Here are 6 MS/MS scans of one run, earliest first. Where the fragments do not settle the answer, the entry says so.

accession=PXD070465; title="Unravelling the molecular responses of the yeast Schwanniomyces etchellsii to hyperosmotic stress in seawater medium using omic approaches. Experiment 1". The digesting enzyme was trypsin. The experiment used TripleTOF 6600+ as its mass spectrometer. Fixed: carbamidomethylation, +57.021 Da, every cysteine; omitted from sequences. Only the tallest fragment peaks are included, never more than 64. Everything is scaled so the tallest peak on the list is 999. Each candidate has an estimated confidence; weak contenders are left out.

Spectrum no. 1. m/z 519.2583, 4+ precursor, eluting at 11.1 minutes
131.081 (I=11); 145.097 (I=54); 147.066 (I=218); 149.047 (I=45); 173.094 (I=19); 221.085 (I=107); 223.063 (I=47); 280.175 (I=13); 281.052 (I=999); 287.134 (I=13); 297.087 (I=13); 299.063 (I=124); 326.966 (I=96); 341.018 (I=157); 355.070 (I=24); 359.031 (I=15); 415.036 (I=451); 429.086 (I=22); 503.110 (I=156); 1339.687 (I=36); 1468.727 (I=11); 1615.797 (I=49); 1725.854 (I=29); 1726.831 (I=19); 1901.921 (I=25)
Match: TASAQFEGGVHGLHSYEKR
Assignment confidence: toss-up
Fragment assignments: a2 145.097, b2 173.094, y12 1339.687, y13 1468.727, y14 1615.797, y15-H2O 1725.854, y15-NH3 1726.831, y17 1901.921

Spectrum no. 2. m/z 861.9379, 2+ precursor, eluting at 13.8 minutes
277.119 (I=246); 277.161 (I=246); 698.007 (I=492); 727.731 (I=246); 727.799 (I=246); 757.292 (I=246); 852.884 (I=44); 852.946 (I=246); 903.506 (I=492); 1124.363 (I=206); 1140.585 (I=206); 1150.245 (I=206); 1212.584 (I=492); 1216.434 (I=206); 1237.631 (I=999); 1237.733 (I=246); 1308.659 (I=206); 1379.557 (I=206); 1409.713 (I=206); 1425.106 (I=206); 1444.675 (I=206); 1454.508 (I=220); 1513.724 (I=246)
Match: EAITAPTTFDYTHKK
Assignment confidence: very likely
Monoisotopic mass: 1721.8625 Da
Mass error: -0.7 ppm
Backbone bonds with an ion: 4 of 14
Fragment assignments: precursor-H2O++ 852.946, y9 1140.585, y10 1237.631, y11 1308.659, y12 1409.713

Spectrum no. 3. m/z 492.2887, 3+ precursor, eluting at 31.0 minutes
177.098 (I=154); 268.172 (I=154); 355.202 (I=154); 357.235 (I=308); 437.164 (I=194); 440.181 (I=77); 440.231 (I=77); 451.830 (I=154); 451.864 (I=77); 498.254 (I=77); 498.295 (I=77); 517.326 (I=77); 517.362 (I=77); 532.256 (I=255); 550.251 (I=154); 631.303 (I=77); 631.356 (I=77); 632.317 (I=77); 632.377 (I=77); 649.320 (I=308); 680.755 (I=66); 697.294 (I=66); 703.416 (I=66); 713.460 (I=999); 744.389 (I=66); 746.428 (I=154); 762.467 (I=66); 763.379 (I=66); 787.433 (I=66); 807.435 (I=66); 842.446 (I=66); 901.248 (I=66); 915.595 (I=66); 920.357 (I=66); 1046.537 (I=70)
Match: LVSFDSIPVAISVK
Assignment confidence: toss-up
Fragment assignments: y7++ 357.235, int(SFDS) 437.164, y5 517.326, b6-H2O 631.303, b6 649.320, y7 713.460, b7-H2O 744.389

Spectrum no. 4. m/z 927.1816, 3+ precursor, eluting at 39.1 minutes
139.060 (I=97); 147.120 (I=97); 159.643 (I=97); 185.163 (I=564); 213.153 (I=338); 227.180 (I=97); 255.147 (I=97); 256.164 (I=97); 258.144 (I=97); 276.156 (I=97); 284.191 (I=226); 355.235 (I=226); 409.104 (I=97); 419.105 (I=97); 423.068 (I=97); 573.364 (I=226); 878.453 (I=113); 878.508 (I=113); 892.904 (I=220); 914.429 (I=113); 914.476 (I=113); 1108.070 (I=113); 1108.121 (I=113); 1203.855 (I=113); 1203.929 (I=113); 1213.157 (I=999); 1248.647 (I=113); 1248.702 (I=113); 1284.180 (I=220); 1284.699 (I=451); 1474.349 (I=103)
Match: LVAAPLYFISLEAYDKNQGIALLEK
Assignment confidence: toss-up
Fragment assignments: a2 185.163, y2-H2O 258.144, y2 276.156, b4 355.235, y5 573.364, y21++ 1213.157, y23++ 1284.180

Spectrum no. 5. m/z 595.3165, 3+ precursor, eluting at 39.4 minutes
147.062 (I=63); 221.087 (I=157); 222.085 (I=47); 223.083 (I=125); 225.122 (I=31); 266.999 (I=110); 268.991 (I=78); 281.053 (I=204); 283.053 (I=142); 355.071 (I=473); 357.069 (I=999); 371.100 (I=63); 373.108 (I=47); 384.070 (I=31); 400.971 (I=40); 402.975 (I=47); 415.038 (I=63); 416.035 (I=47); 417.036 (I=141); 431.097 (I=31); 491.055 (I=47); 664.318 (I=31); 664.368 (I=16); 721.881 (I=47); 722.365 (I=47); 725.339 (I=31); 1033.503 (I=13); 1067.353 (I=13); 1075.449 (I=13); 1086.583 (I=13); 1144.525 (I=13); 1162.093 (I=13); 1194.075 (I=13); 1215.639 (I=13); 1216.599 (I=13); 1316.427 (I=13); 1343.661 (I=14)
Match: [Acetyl]-SLVVQEEGSFQHILR
Assignment confidence: toss-up
Fragment assignments: b2-H2O 225.122, y12++ 721.881, y9 1086.583, y11 1343.661

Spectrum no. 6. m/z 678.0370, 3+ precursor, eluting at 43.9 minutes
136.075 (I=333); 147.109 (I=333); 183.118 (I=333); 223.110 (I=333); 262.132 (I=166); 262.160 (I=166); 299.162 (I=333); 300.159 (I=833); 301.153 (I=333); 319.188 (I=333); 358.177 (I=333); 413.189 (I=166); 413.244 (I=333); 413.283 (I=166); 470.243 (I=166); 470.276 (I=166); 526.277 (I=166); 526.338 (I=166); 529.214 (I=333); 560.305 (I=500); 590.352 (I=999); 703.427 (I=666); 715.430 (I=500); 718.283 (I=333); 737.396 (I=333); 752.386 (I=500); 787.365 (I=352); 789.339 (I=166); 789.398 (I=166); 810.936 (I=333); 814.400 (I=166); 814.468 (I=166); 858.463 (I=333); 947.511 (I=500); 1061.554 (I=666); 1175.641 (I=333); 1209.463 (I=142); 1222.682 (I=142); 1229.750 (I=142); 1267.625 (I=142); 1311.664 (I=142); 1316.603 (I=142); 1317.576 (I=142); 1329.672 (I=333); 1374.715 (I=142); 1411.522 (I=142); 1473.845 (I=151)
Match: DAILFLGQLNDELISAATK
Assignment confidence: very likely
Monoisotopic mass: 2031.0888 Da
Mass error: +0.2 ppm
Backbone bonds with an ion: 8 of 18
Fragment assignments: b3 300.159, b4 413.244, b5 560.305, y6 590.352, y7 703.427, y8-H2O 814.468, b8 858.463, y9 947.511, y10 1061.554, b12-H2O 1311.664, b12 1329.672